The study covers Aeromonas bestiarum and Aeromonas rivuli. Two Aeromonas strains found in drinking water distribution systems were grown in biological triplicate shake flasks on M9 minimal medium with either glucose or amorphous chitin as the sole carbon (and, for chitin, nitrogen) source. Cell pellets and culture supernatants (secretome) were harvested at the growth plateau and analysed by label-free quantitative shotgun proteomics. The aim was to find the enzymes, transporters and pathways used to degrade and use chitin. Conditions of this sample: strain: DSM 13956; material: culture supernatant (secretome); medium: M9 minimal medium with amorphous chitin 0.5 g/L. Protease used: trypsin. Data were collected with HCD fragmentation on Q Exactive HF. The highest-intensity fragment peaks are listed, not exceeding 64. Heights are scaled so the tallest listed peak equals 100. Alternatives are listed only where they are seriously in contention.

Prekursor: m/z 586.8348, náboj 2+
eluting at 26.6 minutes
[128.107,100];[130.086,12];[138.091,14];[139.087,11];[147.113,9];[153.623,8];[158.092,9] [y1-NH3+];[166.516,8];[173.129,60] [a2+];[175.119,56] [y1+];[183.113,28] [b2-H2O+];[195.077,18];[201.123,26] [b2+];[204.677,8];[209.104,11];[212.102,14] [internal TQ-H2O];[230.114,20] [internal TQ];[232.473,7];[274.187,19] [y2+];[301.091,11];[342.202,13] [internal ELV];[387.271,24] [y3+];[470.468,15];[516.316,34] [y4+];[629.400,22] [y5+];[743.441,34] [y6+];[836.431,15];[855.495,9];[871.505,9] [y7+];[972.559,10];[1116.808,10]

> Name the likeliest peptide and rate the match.
VTTQNLELVR (prob. 0.99)

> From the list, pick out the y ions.
y1, y2, y3, y4, y5, y6 and y7.

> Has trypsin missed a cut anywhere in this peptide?
Missed sites: 0.

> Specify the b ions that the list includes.
b2.